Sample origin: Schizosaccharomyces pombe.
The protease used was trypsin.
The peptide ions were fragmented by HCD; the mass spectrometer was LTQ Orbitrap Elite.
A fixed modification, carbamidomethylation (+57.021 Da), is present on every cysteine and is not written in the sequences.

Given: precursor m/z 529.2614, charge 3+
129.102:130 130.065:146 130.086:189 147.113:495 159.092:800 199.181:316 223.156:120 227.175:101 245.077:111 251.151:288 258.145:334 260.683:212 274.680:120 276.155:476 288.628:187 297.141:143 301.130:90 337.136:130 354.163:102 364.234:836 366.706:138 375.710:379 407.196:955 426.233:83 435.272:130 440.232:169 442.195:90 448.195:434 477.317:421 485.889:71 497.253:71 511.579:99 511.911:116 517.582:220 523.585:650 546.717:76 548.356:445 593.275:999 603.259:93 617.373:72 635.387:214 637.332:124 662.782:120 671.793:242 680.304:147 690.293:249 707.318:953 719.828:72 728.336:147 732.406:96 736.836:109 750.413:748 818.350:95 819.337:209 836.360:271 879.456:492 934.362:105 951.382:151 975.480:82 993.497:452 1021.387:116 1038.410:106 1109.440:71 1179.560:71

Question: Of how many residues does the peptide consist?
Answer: A total of 13 residues.

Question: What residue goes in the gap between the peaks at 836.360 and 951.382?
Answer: A difference of 115.022 is observed; it matches aspartate (D), residue mass 115.027.

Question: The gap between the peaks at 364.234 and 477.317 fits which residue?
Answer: Measured gap 113.083 versus residue mass 113.084: a match to leucine or isoleucine (L/I).

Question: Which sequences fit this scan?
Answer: IIHIASDENWMEK
Estimated confidence: 0.99

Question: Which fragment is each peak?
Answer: 147.113: y1 +K, 276.155: y2 +E, 407.196: y3 +M, 593.275: y4 +W, 297.141: y4 2+, 707.318: y5 +N, 354.163: y5 2+, 836.360: y6 +E, 951.382: y7 +D, 1038.410: y8 +S, 680.304: y11 2+ +HIA, 227.175: b2 +II, 364.234: b3 +H, 477.317: b4 +I, 548.356: b5 +A, 274.680: b5 2+, 635.387: b6 +S, 750.413: b7 +D, 375.710: b7 2+, 879.456: b8 +E, 440.232: b8 2+, 993.497: b9 +N, 497.253: b9 2+, 129.102: y1-H2O, 130.086: y1-NH3, 258.145: y2-H2O, 288.628: y4-NH3 2+, 690.293: y5-NH3, 818.350: y6-H2O, 819.337: y6-NH3, 934.362: y7-NH3, 1021.387: y8-NH3, 546.717: y9-NH3 2+, 603.259: y10-NH3 2+, 671.793: y11-NH3 2+, 728.336: y12-NH3 2+, 617.373: b6-H2O, 732.406: b7-H2O, 366.706: b7-H2O 2+, 975.480: b9-H2O, 199.181: a2, 523.585: precursor-NH3 3+, 223.156: internal-IH-CO, 245.077: internal-DE, 251.151: internal-IH, 301.130: internal-NW, 435.272: internal-IHIA, 159.092: imm(W)

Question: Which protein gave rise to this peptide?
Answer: Pre-mRNA-splicing factor cwf28 (cwf28, O43031), residues 55 to 67.

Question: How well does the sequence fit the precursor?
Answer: A theoretical m/z of 529.2608 puts the error at +1.1 ppm.

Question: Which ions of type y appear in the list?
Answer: y1, y2, y3, y4, y5, y6, y7, y8 and y11.

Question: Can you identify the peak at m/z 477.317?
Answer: Identity of m/z 477.317: b4 - the first 4 residues (IIHI), charge 1+.